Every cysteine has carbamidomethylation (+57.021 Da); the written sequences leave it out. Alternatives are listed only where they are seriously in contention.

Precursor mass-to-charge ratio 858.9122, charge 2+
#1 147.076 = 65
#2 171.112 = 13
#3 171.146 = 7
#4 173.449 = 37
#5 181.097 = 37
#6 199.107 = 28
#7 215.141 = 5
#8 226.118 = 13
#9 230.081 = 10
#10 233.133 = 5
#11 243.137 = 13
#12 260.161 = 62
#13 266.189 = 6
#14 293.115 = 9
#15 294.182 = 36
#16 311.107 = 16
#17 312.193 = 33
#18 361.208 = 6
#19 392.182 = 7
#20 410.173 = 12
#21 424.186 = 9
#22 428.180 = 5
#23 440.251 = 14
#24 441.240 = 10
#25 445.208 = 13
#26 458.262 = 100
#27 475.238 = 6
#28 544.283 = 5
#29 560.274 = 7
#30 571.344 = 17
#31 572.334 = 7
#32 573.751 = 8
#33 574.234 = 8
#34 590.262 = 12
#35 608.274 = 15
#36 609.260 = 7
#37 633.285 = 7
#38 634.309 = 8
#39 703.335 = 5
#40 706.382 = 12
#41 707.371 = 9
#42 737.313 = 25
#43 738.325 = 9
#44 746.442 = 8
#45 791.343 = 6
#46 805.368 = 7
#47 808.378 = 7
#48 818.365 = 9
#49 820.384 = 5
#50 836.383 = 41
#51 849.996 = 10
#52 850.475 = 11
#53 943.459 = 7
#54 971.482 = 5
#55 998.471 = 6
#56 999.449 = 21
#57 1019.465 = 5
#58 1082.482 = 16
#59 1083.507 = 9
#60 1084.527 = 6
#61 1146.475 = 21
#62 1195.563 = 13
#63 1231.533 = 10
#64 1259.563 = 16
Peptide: DSNKYEVYM(ox)LPTLQ [0.99]
Error: +1.3 ppm
Matched intensity: 72%
Cleavages seen: 10 of 13
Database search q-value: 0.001
Measured neutral mass: 1715.810 Da
Specificity: one end was not made by the enzyme
Order taken from the database: D1-K4
Ions assigned:
#1 147.076 = 65 [y1]
#2 171.112 = 13 [internal-PT-CO]
#3 171.146 = 7 [none]
#4 173.449 = 37 [none]
#5 181.097 = 37 [internal-PT-H2O]
#6 199.107 = 28 [internal-PT]
#7 215.141 = 5 [internal-TL]
#8 226.118 = 13 [none]
#9 230.081 = 10 [none]
#10 233.133 = 5 [none]
#11 243.137 = 13 [y2-NH3]
#12 260.161 = 62 [y2]
#13 266.189 = 6 [none]
#14 293.115 = 9 [internal-YE]
#15 294.182 = 36 [internal-LPT-H2O]
#16 311.107 = 16 [internal-YM(ox)]
#17 312.193 = 33 [internal-LPT]
#18 361.208 = 6 [y3]
#19 392.182 = 7 [internal-YEV]
#20 410.173 = 12 [b7-NH3++]
#21 424.186 = 9 [none]
#22 428.180 = 5 [b4-NH3]
#23 440.251 = 14 [y4-H2O]
#24 441.240 = 10 [y4-NH3]
#25 445.208 = 13 [b4]
#26 458.262 = 100 [y4]
#27 475.238 = 6 [none]
#28 544.283 = 5 [none]
#29 560.274 = 7 [none]
#30 571.344 = 17 [y5]
#31 572.334 = 7 [none]
#32 573.751 = 8 [b9++]
#33 574.234 = 8 [none]
#34 590.262 = 12 [b5-H2O]
#35 608.274 = 15 [b5]
#36 609.260 = 7 [none]
#37 633.285 = 7 [none]
#38 634.309 = 8 [none]
#39 703.335 = 5 [none]
#40 706.382 = 12 [none]
#41 707.371 = 9 [none]
#42 737.313 = 25 [b6]
#43 738.325 = 9 [none]
#44 746.442 = 8 [none]
#45 791.343 = 6 [none]
#46 805.368 = 7 [none]
#47 808.378 = 7 [none]
#48 818.365 = 9 [b7-H2O]
#49 820.384 = 5 [none]
#50 836.383 = 41 [b7]
#51 849.996 = 10 [none]
#52 850.475 = 11 [none]
#53 943.459 = 7 [none]
#54 971.482 = 5 [none]
#55 998.471 = 6 [none]
#56 999.449 = 21 [b8]
#57 1019.465 = 5 [none]
#58 1082.482 = 16 [b9-CH4SO]
#59 1083.507 = 9 [none]
#60 1084.527 = 6 [none]
#61 1146.475 = 21 [b9]
#62 1195.563 = 13 [b10-CH4SO]
#63 1231.533 = 10 [none]
#64 1259.563 = 16 [b10]

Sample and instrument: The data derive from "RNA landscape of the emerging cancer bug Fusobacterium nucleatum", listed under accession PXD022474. The origin of the sample is Fusobacterium nucleatum subsp. nucleatum ATCC 23726. Conditions of this sample: strain: ATCC 23726. Cleavage enzyme: trypsin. These are HCD spectra acquired on Orbitrap Fusion.